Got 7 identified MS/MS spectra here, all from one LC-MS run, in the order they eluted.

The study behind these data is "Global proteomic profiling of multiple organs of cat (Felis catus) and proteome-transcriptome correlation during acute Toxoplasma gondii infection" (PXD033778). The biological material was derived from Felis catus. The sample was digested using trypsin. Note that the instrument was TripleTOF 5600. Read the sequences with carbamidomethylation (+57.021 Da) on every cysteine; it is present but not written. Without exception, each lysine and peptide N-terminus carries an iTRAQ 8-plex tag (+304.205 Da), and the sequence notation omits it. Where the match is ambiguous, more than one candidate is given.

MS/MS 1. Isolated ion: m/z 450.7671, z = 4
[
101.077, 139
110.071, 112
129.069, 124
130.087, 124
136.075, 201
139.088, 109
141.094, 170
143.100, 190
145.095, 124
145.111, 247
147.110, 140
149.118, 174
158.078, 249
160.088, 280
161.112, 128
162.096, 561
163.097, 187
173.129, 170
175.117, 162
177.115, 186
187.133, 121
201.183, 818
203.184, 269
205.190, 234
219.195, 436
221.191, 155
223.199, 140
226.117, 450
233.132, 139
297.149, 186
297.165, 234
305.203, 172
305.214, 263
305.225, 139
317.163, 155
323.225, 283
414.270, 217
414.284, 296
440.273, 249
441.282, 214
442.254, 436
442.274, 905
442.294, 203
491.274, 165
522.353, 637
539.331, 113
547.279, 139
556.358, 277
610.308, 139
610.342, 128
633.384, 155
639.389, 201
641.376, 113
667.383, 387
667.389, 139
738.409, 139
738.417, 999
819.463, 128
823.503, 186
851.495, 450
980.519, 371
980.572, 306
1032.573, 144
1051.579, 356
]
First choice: HPQALEAVQAK
Confidence: 0.99
Chemical formula: C66[13C]14H134N22[15N]2O22
Error: -6.8 ppm
Organism: Felis catus
Precursor neutral mass: 1799.039 Da
What each peak is:
[
101.077, 139 = unknown
110.071, 112 = imm(H)
129.069, 124 = unknown
130.087, 124 = unknown
136.075, 201 = unknown
139.088, 109 = unknown
141.094, 170 = unknown
143.100, 190 = unknown
145.095, 124 = unknown
145.111, 247 = unknown
147.110, 140 = unknown
149.118, 174 = unknown
158.078, 249 = unknown
160.088, 280 = unknown
161.112, 128 = unknown
162.096, 561 = unknown
163.097, 187 = unknown
173.129, 170 = unknown
175.117, 162 = unknown
177.115, 186 = unknown
187.133, 121 = unknown
201.183, 818 = unknown
203.184, 269 = unknown
205.190, 234 = unknown
219.195, 436 = unknown
221.191, 155 = unknown
223.199, 140 = unknown
226.117, 450 = unknown
233.132, 139 = unknown
297.149, 186 = unknown
297.165, 234 = unknown
305.203, 172 = unknown
305.214, 263 = tag ion
305.225, 139 = unknown
317.163, 155 = unknown
323.225, 283 = unknown
414.270, 217 = a1
414.284, 296 = unknown
440.273, 249 = unknown
441.282, 214 = unknown
442.254, 436 = unknown
442.274, 905 = b1
442.294, 203 = unknown
491.274, 165 = unknown
522.353, 637 = y2
539.331, 113 = b2
547.279, 139 = unknown
556.358, 277 = unknown
610.308, 139 = unknown
610.342, 128 = unknown
633.384, 155 = y3-NH3
639.389, 201 = a3
641.376, 113 = unknown
667.383, 387 = b3
667.389, 139 = unknown
738.409, 139 = unknown
738.417, 999 = b4
819.463, 128 = unknown
823.503, 186 = a5
851.495, 450 = b5
980.519, 371 = unknown
980.572, 306 = unknown
1032.573, 144 = unknown
1051.579, 356 = b7
]

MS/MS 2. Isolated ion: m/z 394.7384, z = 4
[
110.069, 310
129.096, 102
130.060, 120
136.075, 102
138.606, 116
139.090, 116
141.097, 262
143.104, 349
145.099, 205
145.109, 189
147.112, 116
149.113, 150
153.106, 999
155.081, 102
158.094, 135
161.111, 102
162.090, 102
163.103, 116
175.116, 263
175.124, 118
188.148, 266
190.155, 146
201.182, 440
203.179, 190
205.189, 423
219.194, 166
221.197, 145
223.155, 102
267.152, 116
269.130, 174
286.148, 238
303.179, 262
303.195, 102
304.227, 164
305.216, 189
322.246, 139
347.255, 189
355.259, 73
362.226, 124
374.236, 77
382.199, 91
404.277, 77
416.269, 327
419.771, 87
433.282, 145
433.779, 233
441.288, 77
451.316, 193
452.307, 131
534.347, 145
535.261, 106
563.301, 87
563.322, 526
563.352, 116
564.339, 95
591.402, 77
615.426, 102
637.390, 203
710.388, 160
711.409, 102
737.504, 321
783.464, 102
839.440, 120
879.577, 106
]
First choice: KEFFLQR
Confidence: 0.99
Chemical formula: C60[13C]14H118N18[15N]2O17
Error: -9.5 ppm
Organism: Felis catus
Precursor neutral mass: 1574.924 Da
What each peak is:
[
110.069, 310 = unknown
129.096, 102 = unknown
130.060, 120 = unknown
136.075, 102 = unknown
138.606, 116 = unknown
139.090, 116 = unknown
141.097, 262 = unknown
143.104, 349 = unknown
145.099, 205 = unknown
145.109, 189 = unknown
147.112, 116 = unknown
149.113, 150 = unknown
153.106, 999 = unknown
155.081, 102 = unknown
158.094, 135 = y1-NH3
161.111, 102 = unknown
162.090, 102 = unknown
163.103, 116 = unknown
175.116, 263 = y1
175.124, 118 = unknown
188.148, 266 = unknown
190.155, 146 = unknown
201.182, 440 = unknown
203.179, 190 = unknown
205.189, 423 = unknown
219.194, 166 = unknown
221.197, 145 = unknown
223.155, 102 = unknown
267.152, 116 = unknown
269.130, 174 = unknown
286.148, 238 = y2-NH3
303.179, 262 = y2
303.195, 102 = unknown
304.227, 164 = unknown
305.216, 189 = unknown
322.246, 139 = unknown
347.255, 189 = unknown
355.259, 73 = unknown
362.226, 124 = unknown
374.236, 77 = unknown
382.199, 91 = unknown
404.277, 77 = unknown
416.269, 327 = y3
419.771, 87 = unknown
433.282, 145 = unknown
433.779, 233 = b2²⁺
441.288, 77 = unknown
451.316, 193 = unknown
452.307, 131 = unknown
534.347, 145 = unknown
535.261, 106 = unknown
563.301, 87 = unknown
563.322, 526 = y4
563.352, 116 = unknown
564.339, 95 = unknown
591.402, 77 = unknown
615.426, 102 = unknown
637.390, 203 = b5²⁺
710.388, 160 = y5
711.409, 102 = unknown
737.504, 321 = b1
783.464, 102 = unknown
839.440, 120 = y6
879.577, 106 = unknown
]

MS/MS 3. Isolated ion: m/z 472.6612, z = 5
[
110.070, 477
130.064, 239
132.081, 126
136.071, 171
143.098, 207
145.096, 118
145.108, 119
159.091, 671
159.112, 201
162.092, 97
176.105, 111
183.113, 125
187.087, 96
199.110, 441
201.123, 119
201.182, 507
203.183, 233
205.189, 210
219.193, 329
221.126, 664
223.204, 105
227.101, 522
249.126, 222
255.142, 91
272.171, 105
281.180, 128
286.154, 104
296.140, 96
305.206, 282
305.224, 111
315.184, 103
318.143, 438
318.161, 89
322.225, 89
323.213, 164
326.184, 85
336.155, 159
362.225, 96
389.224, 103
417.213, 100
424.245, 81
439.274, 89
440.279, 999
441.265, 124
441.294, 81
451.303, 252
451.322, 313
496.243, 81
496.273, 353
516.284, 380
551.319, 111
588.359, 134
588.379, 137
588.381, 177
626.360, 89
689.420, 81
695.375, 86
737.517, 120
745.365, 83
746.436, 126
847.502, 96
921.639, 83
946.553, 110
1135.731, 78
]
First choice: TFSVWYVPEVTGTHK
Confidence: 0.90
Chemical formula: C97[13C]14H167N25[15N]2O29
Error: -5.8 ppm
Organism: Felis catus
Precursor neutral mass: 2358.270 Da
What each peak is:
[
110.070, 477 = imm(H)
130.064, 239 = unknown
132.081, 126 = unknown
136.071, 171 = unknown
143.098, 207 = unknown
145.096, 118 = unknown
145.108, 119 = unknown
159.091, 671 = imm(W)
159.112, 201 = unknown
162.092, 97 = unknown
176.105, 111 = unknown
183.113, 125 = unknown
187.087, 96 = unknown
199.110, 441 = unknown
201.123, 119 = unknown
201.182, 507 = unknown
203.183, 233 = unknown
205.189, 210 = unknown
219.193, 329 = unknown
221.126, 664 = unknown
223.204, 105 = unknown
227.101, 522 = unknown
249.126, 222 = unknown
255.142, 91 = unknown
272.171, 105 = unknown
281.180, 128 = unknown
286.154, 104 = unknown
296.140, 96 = unknown
305.206, 282 = unknown
305.224, 111 = unknown
315.184, 103 = unknown
318.143, 438 = unknown
318.161, 89 = unknown
322.225, 89 = unknown
323.213, 164 = unknown
326.184, 85 = unknown
336.155, 159 = unknown
362.225, 96 = unknown
389.224, 103 = unknown
417.213, 100 = unknown
424.245, 81 = y5²⁺
439.274, 89 = unknown
440.279, 999 = unknown
441.265, 124 = unknown
441.294, 81 = unknown
451.303, 252 = unknown
451.322, 313 = y1
496.243, 81 = unknown
496.273, 353 = unknown
516.284, 380 = unknown
551.319, 111 = unknown
588.359, 134 = unknown
588.379, 137 = y2
588.381, 177 = unknown
626.360, 89 = unknown
689.420, 81 = y3
695.375, 86 = unknown
737.517, 120 = unknown
745.365, 83 = unknown
746.436, 126 = y4
847.502, 96 = y5
921.639, 83 = unknown
946.553, 110 = y6
1135.731, 78 = unknown
]

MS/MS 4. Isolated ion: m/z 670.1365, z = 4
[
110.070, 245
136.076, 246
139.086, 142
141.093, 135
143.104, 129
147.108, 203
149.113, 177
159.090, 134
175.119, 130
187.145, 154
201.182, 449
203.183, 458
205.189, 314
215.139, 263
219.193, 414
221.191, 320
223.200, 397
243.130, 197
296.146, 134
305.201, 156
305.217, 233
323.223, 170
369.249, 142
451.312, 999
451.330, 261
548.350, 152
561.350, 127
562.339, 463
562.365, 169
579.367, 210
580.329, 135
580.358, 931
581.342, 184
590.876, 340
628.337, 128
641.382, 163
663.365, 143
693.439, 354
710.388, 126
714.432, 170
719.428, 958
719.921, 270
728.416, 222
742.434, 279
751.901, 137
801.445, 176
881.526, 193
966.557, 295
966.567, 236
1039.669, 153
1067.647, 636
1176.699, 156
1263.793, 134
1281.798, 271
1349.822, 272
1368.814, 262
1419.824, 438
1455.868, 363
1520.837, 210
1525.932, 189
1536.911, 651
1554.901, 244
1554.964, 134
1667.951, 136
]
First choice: KTTQLTSSVLESTLEK
Confidence: 0.90
Chemical formula: C96[13C]21H205N28[15N]3O38
Error: -19.0 ppm
Organism: Felis catus
Precursor neutral mass: 2676.517 Da
What each peak is:
[
110.070, 245 = unknown
136.076, 246 = unknown
139.086, 142 = unknown
141.093, 135 = unknown
143.104, 129 = unknown
147.108, 203 = unknown
149.113, 177 = unknown
159.090, 134 = unknown
175.119, 130 = unknown
187.145, 154 = unknown
201.182, 449 = unknown
203.183, 458 = unknown
205.189, 314 = unknown
215.139, 263 = internal-LT
219.193, 414 = unknown
221.191, 320 = unknown
223.200, 397 = unknown
243.130, 197 = unknown
296.146, 134 = unknown
305.201, 156 = unknown
305.217, 233 = unknown
323.223, 170 = unknown
369.249, 142 = unknown
451.312, 999 = y1
451.330, 261 = unknown
548.350, 152 = unknown
561.350, 127 = unknown
562.339, 463 = y7²⁺
562.365, 169 = unknown
579.367, 210 = unknown
580.329, 135 = unknown
580.358, 931 = y2
581.342, 184 = unknown
590.876, 340 = b5²⁺
628.337, 128 = unknown
641.382, 163 = unknown
663.365, 143 = unknown
693.439, 354 = y3
710.388, 126 = unknown
714.432, 170 = unknown
719.428, 958 = b8-H2O²⁺
719.921, 270 = b8-NH3²⁺
728.416, 222 = unknown
742.434, 279 = unknown
751.901, 137 = unknown
801.445, 176 = unknown
881.526, 193 = y5
966.557, 295 = unknown
966.567, 236 = unknown
1039.669, 153 = a4
1067.647, 636 = b4
1176.699, 156 = unknown
1263.793, 134 = b6-H2O
1281.798, 271 = b6
1349.822, 272 = unknown
1368.814, 262 = b7
1419.824, 438 = unknown
1455.868, 363 = b8
1520.837, 210 = unknown
1525.932, 189 = unknown
1536.911, 651 = b9-H2O
1554.901, 244 = b9
1554.964, 134 = unknown
1667.951, 136 = unknown
]

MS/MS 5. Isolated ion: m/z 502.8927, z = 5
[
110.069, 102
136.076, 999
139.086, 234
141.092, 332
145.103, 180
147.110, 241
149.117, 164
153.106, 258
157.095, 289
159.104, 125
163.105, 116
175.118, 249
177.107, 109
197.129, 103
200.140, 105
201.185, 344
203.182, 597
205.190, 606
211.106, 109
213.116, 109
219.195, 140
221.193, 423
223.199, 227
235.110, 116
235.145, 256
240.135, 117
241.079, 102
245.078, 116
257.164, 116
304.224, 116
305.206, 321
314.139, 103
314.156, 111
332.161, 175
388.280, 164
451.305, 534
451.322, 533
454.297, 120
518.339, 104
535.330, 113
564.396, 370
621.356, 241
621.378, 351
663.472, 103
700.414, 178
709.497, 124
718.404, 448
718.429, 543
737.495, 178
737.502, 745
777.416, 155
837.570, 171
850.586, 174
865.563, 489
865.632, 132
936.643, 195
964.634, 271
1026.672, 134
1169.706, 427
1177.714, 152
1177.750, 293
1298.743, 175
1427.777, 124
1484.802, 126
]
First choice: KLGFDEEGSLYVLK
Confidence: 0.99
Chemical formula: C95[13C]21H188N25[15N]3O32
Error: -11.5 ppm
Organism: Felis catus
Precursor neutral mass: 2509.427 Da
What each peak is:
[
110.069, 102 = unknown
136.076, 999 = imm(Y)
139.086, 234 = unknown
141.092, 332 = unknown
145.103, 180 = unknown
147.110, 241 = unknown
149.117, 164 = unknown
153.106, 258 = unknown
157.095, 289 = unknown
159.104, 125 = unknown
163.105, 116 = unknown
175.118, 249 = unknown
177.107, 109 = unknown
197.129, 103 = unknown
200.140, 105 = unknown
201.185, 344 = unknown
203.182, 597 = unknown
205.190, 606 = unknown
211.106, 109 = unknown
213.116, 109 = unknown
219.195, 140 = unknown
221.193, 423 = unknown
223.199, 227 = unknown
235.110, 116 = unknown
235.145, 256 = unknown
240.135, 117 = unknown
241.079, 102 = unknown
245.078, 116 = unknown
257.164, 116 = unknown
304.224, 116 = unknown
305.206, 321 = tag ion
314.139, 103 = unknown
314.156, 111 = unknown
332.161, 175 = unknown
388.280, 164 = unknown
451.305, 534 = unknown
451.322, 533 = y1
454.297, 120 = unknown
518.339, 104 = unknown
535.330, 113 = unknown
564.396, 370 = y2
621.356, 241 = unknown
621.378, 351 = unknown
663.472, 103 = y3
700.414, 178 = unknown
709.497, 124 = a1
718.404, 448 = unknown
718.429, 543 = unknown
737.495, 178 = unknown
737.502, 745 = b1
777.416, 155 = b9-H2O²⁺
837.570, 171 = unknown
850.586, 174 = b2
865.563, 489 = unknown
865.632, 132 = unknown
936.643, 195 = unknown
964.634, 271 = unknown
1026.672, 134 = unknown
1169.706, 427 = b5
1177.714, 152 = unknown
1177.750, 293 = unknown
1298.743, 175 = b6
1427.777, 124 = b7
1484.802, 126 = b8
]

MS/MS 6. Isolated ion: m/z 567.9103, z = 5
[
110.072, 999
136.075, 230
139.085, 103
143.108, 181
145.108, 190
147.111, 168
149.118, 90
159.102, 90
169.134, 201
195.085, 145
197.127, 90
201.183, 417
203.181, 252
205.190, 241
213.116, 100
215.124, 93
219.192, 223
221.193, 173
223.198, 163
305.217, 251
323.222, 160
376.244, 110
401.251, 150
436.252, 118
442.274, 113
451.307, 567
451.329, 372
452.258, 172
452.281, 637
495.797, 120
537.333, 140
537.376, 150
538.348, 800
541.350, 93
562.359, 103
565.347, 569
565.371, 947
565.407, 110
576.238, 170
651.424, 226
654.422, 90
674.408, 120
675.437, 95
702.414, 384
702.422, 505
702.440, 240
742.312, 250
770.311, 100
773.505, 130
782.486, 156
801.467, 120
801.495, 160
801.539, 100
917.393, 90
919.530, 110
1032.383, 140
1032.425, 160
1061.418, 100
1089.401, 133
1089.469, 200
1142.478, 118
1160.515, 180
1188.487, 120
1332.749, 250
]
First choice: FLHVPDTFDGHFDGVPVLSK
Confidence: 0.90
Chemical formula: C119[13C]14H199N31[15N]2O35
Error: -2.3 ppm
Organism: Felis catus
Precursor neutral mass: 2834.515 Da
What each peak is:
[
110.072, 999 = imm(H)
136.075, 230 = unknown
139.085, 103 = unknown
143.108, 181 = unknown
145.108, 190 = unknown
147.111, 168 = unknown
149.118, 90 = unknown
159.102, 90 = unknown
169.134, 201 = unknown
195.085, 145 = unknown
197.127, 90 = unknown
201.183, 417 = unknown
203.181, 252 = unknown
205.190, 241 = unknown
213.116, 100 = unknown
215.124, 93 = unknown
219.192, 223 = unknown
221.193, 173 = unknown
223.198, 163 = unknown
305.217, 251 = unknown
323.222, 160 = unknown
376.244, 110 = unknown
401.251, 150 = b4²⁺
436.252, 118 = unknown
442.274, 113 = unknown
451.307, 567 = unknown
451.329, 372 = unknown
452.258, 172 = unknown
452.281, 637 = b1
495.797, 120 = unknown
537.333, 140 = unknown
537.376, 150 = a2
538.348, 800 = y2
541.350, 93 = unknown
562.359, 103 = unknown
565.347, 569 = unknown
565.371, 947 = b2
565.407, 110 = unknown
576.238, 170 = unknown
651.424, 226 = y3
654.422, 90 = unknown
674.408, 120 = unknown
675.437, 95 = unknown
702.414, 384 = unknown
702.422, 505 = b3
702.440, 240 = unknown
742.312, 250 = unknown
770.311, 100 = unknown
773.505, 130 = unknown
782.486, 156 = unknown
801.467, 120 = unknown
801.495, 160 = b4
801.539, 100 = unknown
917.393, 90 = unknown
919.530, 110 = unknown
1032.383, 140 = unknown
1032.425, 160 = unknown
1061.418, 100 = unknown
1089.401, 133 = unknown
1089.469, 200 = unknown
1142.478, 118 = unknown
1160.515, 180 = unknown
1188.487, 120 = unknown
1332.749, 250 = unknown
]

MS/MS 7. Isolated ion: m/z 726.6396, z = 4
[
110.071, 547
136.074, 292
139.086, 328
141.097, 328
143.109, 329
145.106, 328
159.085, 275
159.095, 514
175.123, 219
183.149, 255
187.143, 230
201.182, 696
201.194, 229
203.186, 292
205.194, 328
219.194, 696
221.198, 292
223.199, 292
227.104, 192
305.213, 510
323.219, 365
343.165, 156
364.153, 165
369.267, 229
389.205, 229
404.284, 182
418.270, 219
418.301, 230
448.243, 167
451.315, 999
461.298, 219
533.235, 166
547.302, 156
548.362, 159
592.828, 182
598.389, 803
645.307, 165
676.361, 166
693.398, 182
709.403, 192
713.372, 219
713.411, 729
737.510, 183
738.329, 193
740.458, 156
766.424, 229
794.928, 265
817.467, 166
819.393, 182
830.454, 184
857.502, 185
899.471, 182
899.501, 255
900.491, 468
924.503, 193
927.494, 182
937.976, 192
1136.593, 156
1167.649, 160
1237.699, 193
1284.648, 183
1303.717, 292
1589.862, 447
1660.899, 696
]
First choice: KFCTTGIDGAMTIWDFK
Confidence: 0.99
Chemical formula: C111[13C]21H207N30[15N]3O35S2
Error: -6.8 ppm
Precursor neutral mass: 2902.529 Da
What each peak is:
[
110.071, 547 = unknown
136.074, 292 = unknown
139.086, 328 = unknown
141.097, 328 = unknown
143.109, 329 = unknown
145.106, 328 = unknown
159.085, 275 = unknown
159.095, 514 = unknown
175.123, 219 = unknown
183.149, 255 = unknown
187.143, 230 = unknown
201.182, 696 = unknown
201.194, 229 = unknown
203.186, 292 = unknown
205.194, 328 = unknown
219.194, 696 = unknown
221.198, 292 = unknown
223.199, 292 = unknown
227.104, 192 = unknown
305.213, 510 = tag ion
323.219, 365 = unknown
343.165, 156 = unknown
364.153, 165 = unknown
369.267, 229 = b1²⁺
389.205, 229 = unknown
404.284, 182 = unknown
418.270, 219 = unknown
418.301, 230 = unknown
448.243, 167 = unknown
451.315, 999 = y1
461.298, 219 = unknown
533.235, 166 = unknown
547.302, 156 = unknown
548.362, 159 = unknown
592.828, 182 = unknown
598.389, 803 = y2
645.307, 165 = unknown
676.361, 166 = unknown
693.398, 182 = unknown
709.403, 192 = unknown
713.372, 219 = unknown
713.411, 729 = y3
737.510, 183 = b1
738.329, 193 = unknown
740.458, 156 = unknown
766.424, 229 = b8²⁺
794.928, 265 = b9²⁺
817.467, 166 = unknown
819.393, 182 = unknown
830.454, 184 = b10²⁺
857.502, 185 = unknown
899.471, 182 = unknown
899.501, 255 = y4
900.491, 468 = unknown
924.503, 193 = unknown
927.494, 182 = unknown
937.976, 192 = b12-NH3²⁺
1136.593, 156 = unknown
1167.649, 160 = unknown
1237.699, 193 = unknown
1284.648, 183 = unknown
1303.717, 292 = b6
1589.862, 447 = unknown
1660.899, 696 = unknown
]